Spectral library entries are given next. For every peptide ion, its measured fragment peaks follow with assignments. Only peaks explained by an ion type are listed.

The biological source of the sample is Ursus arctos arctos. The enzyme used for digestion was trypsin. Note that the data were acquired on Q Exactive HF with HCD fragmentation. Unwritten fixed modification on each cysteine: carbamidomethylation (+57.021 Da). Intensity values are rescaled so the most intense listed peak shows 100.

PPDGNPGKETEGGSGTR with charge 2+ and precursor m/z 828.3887
175.119 8 y1
195.112 3 b2
213.087 3 internal PD
270.109 3 internal PDG
283.176 5 internal PGK
310.139 20 b3
367.161 6 b4
420.220 2 y4
453.209 9 a5
464.178 18 b5-NH3
477.247 3 y5
481.205 44 b5
534.263 27 y6
579.276 2 y12-H2O++
588.285 17 y12++
635.284 3 b7
645.300 2 y13++
663.308 7 y7
673.822 19 y14++
722.324 3 y15-H2O++
722.825 5 y15-NH3++
731.334 20 y15++
763.371 12 b8
764.358 24 y8
770.852 8 y16-H2O++
771.350 14 y16-NH3++
779.859 100 y16++
819.383 55 prec-H2O++
819.875 63 prec-NH3++
874.404 4 b9-H2O
875.386 3 b9-NH3
892.417 3 b9
893.400 29 y9
1021.494 9 y10
1078.504 11 y11
1122.513 9 b11
1158.553 5 y12-NH3
1175.567 98 y12
1272.591 5 y13-NH3
1289.610 7 y13
1346.635 21 y14
1461.656 13 y15
1558.718 11 y16
Chance of being right: 99%

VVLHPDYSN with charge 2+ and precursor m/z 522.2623
86.097 28 imm L/I
87.056 24 imm N
88.040 7 imm D
110.072 48 imm H
115.050 3 y1-H2O
116.035 3 y1-NH3
133.061 100 y1
136.076 31 imm Y
171.149 64 a2
185.165 15 internal VL-CO
199.144 23 b2
202.083 6 y2-H2O
203.067 18 y2-NH3
213.087 11 internal PD
213.160 20 internal VL
220.093 17 y2
223.155 9 internal LH-CO
235.119 5 internal HP
251.150 15 internal LH
312.229 2 b3
350.146 3 internal HPD
350.220 10 internal VLH
376.151 10 internal PDY
421.293 22 a4
449.288 31 b4
513.212 3 internal HPDY
577.224 6 y5-H2O
578.210 11 y5-NH3
595.236 19 y5
661.369 13 b6
714.289 2 y6-H2O
796.439 8 a7
824.433 8 b7
828.361 3 y7-NH3
845.381 4 y7
893.453 7 b8-H2O
911.465 3 b8
Chance of being right: 99%

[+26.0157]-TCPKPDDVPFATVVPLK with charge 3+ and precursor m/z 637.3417
147.113 38 y1
254.149 11 internal ATV-H2O
260.107 22 a2
260.197 7 y2
272.161 5 internal ATV
288.102 26 b2
316.167 16 internal PFA
328.114 25 internal PDD
357.250 100 y3
417.213 10 internal PFAT
420.682 9 b7++
427.182 18 internal PDDV
456.320 18 y4
486.300 14 y9++
516.282 15 internal PFATV
553.260 16 internal PKPDD
555.388 7 y5
583.273 9 b10-H2O++
615.352 16 internal PFATVV
652.331 53 internal PKPDDV
656.436 23 y6
727.472 48 y7
840.358 31 b7
874.543 34 y8
911.426 5 a8
939.425 29 b8
971.595 29 y9
Chance of being right: 85%

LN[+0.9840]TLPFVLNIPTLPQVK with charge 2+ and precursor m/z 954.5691
147.113 11 y1
201.125 6 a2
246.181 6 y2
312.156 29 b3-H2O
325.188 14 internal NIP
327.205 7 internal VLN
330.166 20 b3
344.197 31 internal PFV
358.213 5 internal LPF
415.255 18 a4
425.235 6 b4-H2O
443.250 5 b4
457.282 14 internal LPFV
471.294 81 y4
571.323 16 internal PFVLN
584.383 7 y5
684.412 27 internal PFVLNI
733.437 4 y13++
733.945 5 y13++ iso1
768.421 5 b7-H2O
782.479 100 y7
786.447 6 b7
882.497 4 b8-NH3
895.573 13 y8
1009.612 20 y9
1013.551 4 b9
1122.689 28 y10
1126.645 4 b10
1221.761 12 y11
1465.884 36 y13
Chance of being right: 90%

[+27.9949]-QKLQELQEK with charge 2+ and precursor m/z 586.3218
84.045 13 imm E-H2O
84.081 45 imm K-NH3
86.097 23 imm L/I
101.072 11 imm Q
101.108 3 imm K
102.056 9 imm E
129.066 5 a1
129.103 100 y1-H2O
130.087 20 y1-NH3
147.113 28 y1
157.061 4 b1
240.098 3 internal QE-H2O
242.150 9 internal LQ
258.109 11 internal QE
258.145 21 y2-H2O
267.146 50 b2-H2O
268.128 10 b2-NH3
276.156 18 y2
285.156 5 b2
353.180 4 internal LQE-H2O
370.246 4 a3
371.194 15 internal LQE
380.230 28 b3-H2O
381.217 8 b3-NH3
386.205 12 y3-H2O
387.189 15 y3-NH3
398.240 22 b3
404.215 12 y3
484.274 2 internal LQEL
499.783 2 y8-NH3++
508.292 11 y8++
509.275 5 b4-NH3
517.298 21 y4
526.297 4 b4
577.315 27 prec-H2O++
628.334 8 y5-H2O
637.330 4 b5-H2O
638.315 4 b5-NH3
646.342 24 y5
655.341 6 b5
750.421 3 b6-H2O
756.392 11 y6-H2O
757.374 26 y6-NH3
768.431 4 b6
774.401 37 y6
869.475 4 y7-H2O
878.468 3 b7-H2O
887.485 50 y7
1025.537 3 b8
Chance of being right: 90%